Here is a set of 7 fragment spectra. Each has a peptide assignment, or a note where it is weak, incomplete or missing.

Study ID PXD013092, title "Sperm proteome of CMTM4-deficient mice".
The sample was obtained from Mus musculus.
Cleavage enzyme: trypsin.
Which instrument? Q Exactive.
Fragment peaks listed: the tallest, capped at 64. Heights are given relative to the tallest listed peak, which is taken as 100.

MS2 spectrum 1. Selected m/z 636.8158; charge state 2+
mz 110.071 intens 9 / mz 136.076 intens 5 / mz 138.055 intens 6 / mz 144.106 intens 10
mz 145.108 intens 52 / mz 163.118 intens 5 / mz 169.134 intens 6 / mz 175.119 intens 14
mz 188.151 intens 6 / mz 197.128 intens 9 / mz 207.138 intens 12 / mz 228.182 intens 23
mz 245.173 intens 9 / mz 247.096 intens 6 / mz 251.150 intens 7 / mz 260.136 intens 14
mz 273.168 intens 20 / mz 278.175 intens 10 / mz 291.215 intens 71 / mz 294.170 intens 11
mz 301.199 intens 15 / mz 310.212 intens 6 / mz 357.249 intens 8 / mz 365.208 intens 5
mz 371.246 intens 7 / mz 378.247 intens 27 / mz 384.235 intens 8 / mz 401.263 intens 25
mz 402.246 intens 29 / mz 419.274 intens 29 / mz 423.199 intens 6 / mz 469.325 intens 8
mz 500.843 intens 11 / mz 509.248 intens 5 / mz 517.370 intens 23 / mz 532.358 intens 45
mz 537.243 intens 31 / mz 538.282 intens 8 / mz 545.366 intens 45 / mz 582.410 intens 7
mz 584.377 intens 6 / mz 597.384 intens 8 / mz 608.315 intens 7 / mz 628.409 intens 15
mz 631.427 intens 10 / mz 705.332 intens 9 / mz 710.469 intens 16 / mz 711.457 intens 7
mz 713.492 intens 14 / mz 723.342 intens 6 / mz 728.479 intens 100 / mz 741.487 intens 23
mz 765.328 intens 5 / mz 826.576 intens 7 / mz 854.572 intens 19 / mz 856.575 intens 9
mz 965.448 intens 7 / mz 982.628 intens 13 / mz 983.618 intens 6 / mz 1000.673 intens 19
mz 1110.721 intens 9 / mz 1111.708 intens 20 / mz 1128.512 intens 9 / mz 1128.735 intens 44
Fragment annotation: no ion series assigned
Interpretation: not identified

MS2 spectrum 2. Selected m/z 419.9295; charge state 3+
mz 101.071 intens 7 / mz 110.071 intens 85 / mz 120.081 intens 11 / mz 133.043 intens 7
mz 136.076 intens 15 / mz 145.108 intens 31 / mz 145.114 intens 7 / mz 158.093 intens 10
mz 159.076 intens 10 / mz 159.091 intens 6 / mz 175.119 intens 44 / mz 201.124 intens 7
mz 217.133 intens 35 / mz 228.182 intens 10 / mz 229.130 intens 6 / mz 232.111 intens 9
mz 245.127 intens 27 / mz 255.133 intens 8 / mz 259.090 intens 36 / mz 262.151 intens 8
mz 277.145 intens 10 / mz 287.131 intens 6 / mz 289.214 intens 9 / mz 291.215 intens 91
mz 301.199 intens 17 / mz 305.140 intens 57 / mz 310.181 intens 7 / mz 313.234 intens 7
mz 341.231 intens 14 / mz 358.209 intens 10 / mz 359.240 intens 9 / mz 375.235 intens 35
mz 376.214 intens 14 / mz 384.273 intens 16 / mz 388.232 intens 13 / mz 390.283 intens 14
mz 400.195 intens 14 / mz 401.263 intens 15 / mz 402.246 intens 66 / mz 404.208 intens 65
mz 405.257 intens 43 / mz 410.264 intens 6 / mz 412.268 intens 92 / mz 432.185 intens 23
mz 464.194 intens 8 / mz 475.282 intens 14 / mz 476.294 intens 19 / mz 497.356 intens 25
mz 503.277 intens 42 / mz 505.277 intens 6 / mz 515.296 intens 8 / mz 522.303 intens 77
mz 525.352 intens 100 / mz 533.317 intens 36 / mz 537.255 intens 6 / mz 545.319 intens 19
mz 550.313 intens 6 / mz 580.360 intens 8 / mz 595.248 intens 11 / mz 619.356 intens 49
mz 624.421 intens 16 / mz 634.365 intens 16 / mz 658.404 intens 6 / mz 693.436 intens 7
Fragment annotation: no ion series assigned
Interpretation: not identified

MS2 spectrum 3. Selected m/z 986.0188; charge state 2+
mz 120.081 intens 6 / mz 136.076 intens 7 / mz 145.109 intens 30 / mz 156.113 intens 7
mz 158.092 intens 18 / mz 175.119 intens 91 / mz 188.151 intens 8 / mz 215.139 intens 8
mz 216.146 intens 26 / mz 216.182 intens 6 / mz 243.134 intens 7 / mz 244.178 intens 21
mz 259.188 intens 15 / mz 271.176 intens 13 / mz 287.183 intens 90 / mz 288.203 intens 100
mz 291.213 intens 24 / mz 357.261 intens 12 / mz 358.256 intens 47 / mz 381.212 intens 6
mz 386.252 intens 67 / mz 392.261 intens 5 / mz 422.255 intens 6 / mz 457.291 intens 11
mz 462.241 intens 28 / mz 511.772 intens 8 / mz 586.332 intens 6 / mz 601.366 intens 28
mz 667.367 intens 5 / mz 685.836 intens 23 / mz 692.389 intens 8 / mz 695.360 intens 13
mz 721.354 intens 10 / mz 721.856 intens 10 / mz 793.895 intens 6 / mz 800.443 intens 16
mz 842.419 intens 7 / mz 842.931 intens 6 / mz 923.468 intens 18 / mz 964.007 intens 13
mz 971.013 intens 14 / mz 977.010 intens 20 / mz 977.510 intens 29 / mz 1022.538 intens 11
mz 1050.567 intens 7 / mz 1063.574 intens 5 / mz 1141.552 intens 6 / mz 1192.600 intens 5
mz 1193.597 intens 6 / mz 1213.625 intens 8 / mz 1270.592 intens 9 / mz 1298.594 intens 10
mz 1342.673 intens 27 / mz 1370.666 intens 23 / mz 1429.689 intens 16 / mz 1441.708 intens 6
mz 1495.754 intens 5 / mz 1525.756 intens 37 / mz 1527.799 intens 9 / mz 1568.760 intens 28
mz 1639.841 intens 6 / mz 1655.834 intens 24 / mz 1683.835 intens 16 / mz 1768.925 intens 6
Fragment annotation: no ion series assigned
Interpretation: unidentified

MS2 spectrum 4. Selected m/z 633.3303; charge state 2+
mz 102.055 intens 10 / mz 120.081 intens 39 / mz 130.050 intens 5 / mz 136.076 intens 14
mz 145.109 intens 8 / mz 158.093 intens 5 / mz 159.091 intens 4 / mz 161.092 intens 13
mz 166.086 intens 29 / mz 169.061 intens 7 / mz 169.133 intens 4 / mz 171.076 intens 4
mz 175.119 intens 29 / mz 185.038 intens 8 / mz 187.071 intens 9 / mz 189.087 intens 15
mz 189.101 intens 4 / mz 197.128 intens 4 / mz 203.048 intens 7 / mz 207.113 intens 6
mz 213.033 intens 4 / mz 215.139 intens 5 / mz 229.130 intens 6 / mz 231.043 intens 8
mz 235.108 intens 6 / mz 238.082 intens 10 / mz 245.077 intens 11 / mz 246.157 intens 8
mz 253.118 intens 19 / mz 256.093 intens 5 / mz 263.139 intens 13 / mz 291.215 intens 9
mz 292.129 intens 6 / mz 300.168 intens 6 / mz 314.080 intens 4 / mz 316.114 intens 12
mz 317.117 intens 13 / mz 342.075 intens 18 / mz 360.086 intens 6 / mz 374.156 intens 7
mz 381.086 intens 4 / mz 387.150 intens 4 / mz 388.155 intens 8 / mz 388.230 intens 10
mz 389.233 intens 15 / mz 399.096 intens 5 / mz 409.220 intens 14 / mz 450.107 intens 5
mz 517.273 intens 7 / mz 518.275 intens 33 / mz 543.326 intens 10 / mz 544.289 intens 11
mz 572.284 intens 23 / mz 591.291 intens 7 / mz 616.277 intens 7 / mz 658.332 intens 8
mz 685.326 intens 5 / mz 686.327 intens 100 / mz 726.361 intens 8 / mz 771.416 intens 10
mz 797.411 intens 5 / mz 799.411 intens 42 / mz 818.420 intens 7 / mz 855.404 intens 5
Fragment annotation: no ion series assigned
Interpretation: unknown

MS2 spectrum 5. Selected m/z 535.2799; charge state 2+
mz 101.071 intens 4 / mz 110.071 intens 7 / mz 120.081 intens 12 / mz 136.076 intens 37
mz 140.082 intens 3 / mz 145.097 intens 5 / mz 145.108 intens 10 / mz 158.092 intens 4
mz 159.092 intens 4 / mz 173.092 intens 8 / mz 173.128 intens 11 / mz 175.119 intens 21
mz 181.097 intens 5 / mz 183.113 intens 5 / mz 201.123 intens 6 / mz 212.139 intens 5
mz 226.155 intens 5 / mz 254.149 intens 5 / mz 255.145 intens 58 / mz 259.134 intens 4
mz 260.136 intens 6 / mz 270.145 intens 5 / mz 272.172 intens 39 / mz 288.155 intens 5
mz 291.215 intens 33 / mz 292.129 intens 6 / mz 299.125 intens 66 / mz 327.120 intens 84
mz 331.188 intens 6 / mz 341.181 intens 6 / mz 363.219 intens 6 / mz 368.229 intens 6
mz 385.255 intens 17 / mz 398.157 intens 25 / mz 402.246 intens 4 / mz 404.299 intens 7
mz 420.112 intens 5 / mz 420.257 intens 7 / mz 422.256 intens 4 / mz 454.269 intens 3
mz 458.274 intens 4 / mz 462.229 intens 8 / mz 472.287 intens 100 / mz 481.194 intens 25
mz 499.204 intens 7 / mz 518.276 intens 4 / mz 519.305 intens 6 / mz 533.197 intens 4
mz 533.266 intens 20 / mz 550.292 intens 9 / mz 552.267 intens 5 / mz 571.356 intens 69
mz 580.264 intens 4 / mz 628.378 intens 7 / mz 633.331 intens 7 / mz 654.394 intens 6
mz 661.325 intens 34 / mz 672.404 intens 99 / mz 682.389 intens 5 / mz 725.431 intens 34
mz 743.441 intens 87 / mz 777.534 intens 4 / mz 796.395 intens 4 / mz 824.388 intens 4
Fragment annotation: no ion series assigned
Interpretation: no peptide assigned

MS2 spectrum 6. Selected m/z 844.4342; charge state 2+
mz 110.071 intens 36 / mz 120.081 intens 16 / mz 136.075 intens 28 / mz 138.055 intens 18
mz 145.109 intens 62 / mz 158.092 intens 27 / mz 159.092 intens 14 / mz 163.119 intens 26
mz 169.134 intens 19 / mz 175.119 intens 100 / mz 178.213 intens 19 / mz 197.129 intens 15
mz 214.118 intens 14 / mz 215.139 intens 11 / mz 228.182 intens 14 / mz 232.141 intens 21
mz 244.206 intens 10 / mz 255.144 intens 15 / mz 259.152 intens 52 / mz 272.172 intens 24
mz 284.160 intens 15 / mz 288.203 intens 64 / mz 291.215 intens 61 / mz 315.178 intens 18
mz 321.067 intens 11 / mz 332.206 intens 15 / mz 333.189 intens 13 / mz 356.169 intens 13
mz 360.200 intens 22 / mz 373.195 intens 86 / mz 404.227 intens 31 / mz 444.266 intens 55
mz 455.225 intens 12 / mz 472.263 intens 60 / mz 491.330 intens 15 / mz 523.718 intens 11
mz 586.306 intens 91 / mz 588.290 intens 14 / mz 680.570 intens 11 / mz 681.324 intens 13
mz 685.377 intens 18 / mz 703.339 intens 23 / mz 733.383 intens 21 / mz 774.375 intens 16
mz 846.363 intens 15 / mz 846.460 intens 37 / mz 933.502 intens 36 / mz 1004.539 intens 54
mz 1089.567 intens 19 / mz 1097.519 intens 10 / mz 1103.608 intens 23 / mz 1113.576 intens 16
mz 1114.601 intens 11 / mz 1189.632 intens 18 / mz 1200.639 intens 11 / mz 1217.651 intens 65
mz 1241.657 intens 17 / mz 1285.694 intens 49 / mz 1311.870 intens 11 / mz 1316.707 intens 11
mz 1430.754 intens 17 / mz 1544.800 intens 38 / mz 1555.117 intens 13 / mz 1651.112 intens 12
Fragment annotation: no ion series assigned
Interpretation: unknown

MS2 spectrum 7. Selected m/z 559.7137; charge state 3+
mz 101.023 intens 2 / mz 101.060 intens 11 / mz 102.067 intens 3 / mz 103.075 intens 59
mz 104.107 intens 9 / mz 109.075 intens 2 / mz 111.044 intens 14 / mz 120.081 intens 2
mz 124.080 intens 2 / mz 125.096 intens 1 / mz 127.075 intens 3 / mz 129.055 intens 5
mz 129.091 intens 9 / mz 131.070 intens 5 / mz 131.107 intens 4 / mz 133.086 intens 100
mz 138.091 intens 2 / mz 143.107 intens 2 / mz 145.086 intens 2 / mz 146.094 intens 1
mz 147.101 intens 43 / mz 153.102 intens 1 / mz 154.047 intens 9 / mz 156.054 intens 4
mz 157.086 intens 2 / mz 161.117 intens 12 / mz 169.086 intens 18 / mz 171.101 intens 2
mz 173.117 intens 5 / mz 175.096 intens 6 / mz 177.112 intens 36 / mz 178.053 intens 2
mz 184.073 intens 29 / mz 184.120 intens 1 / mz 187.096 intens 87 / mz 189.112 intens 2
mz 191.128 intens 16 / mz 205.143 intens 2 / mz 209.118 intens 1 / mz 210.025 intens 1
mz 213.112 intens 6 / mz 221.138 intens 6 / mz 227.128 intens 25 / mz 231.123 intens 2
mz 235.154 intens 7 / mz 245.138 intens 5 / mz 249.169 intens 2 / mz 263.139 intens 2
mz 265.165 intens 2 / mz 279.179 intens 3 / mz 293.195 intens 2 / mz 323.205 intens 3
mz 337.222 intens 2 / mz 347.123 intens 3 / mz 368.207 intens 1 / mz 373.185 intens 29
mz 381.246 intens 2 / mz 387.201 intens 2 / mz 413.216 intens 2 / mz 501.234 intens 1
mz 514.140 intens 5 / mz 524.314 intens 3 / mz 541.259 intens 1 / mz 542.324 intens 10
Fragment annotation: no ion series assigned
Interpretation: unknown